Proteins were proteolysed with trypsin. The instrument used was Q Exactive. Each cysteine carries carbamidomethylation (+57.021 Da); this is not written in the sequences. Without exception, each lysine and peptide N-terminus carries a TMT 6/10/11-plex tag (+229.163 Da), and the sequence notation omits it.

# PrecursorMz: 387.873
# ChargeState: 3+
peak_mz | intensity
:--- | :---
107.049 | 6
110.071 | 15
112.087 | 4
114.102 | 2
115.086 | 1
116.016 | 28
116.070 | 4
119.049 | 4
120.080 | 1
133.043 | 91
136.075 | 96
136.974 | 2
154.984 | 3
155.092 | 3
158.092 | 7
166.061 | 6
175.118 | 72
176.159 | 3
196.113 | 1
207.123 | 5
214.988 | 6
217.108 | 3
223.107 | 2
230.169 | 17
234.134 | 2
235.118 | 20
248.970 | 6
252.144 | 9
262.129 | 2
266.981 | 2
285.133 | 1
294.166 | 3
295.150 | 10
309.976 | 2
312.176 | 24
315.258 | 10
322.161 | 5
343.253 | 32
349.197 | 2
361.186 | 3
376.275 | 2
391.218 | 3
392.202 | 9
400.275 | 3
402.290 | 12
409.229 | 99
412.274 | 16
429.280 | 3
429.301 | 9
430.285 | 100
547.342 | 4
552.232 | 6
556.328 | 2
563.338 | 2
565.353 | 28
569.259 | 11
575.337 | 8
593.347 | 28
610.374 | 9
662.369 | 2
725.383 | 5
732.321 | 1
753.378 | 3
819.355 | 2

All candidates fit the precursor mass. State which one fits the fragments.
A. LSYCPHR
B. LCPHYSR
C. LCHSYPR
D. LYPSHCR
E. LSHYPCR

A, LSYCPHR. Count the b and y ions that match: 11 for A, 3 for B, 3 for C, 3 for D and 5 for E.

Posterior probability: 99%
Labelled peaks: 110.071 immonium H | 112.087 immonium R-NH3 | 133.043 immonium C(cam) | 136.075 immonium Y | 158.092 y1-NH3 | 175.118 y1 | 207.123 int PH-CO | 230.169 cleaved tag | 235.118 int PH | 285.133 y4²⁺ | 294.166 y2-H2O | 295.150 y2-NH3 | 312.176 y2 | 315.258 a1 | 343.253 b1 | 391.218 y3-H2O | 392.202 y3-NH3 | 402.290 a2 | 409.229 y3 | 412.274 b2-H2O | 430.285 b2 | 552.232 y4-NH3 | 565.353 a3 | 569.259 y4 | 575.337 b3-H2O | 593.347 b3 | 725.383 a4 | 732.321 y5 | 753.378 b4 | 819.355 y6